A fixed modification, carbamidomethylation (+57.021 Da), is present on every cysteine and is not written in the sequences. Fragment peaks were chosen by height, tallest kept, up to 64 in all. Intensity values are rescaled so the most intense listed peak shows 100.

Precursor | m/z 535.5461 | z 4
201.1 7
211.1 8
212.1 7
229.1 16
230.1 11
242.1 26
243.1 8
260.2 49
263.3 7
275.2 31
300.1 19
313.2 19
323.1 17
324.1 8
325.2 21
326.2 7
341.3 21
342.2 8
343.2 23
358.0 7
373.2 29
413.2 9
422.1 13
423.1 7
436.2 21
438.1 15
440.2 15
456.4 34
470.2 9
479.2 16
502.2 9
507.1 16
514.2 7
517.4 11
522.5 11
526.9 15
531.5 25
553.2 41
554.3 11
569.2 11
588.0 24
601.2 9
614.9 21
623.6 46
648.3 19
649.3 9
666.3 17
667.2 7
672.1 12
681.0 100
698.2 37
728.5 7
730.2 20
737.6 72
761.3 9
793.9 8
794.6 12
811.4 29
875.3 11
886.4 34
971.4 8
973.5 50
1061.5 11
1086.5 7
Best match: QTIPILLDALWNHSFDKK
Confidence: 0.99
Also possible: none close
Chemical formula: C100H155N25O27 | Calculated mass: 2138.1524 Da | Explained intensity: 39% | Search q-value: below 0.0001 | Residues the ladder does not order: Q1-I3, W11-N12, H13-D16
Assignments:
275.2	y2
761.3	y6
1061.5	y8
588.0	y9++
623.6	y10++
681.0	y11++
737.6	y12++
793.9	y13++
343.2	b3
440.2	b4
553.2	b5
666.3	b6
373.2	y3-NH3
728.5	y12-H2O++
325.2	b3-H2O
875.3	y7 or b15++
554.3	b5 iso1
667.2	b6 iso1

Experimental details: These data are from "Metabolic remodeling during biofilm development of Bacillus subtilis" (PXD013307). The biological source of the sample is Bacillus subtilis subsp. subtilis NCIB 3610 = ATCC 6051 = DSM 10. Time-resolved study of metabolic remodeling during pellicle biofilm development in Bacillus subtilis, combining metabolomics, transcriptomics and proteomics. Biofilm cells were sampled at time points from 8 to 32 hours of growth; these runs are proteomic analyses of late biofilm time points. Recorded for this sample: strain: NCIB 3610; material: pellicle biofilm cells; time: 28 h. Enzyme: trypsin. Fragmented using HCD. Fragment tolerance: 0.5 m/z.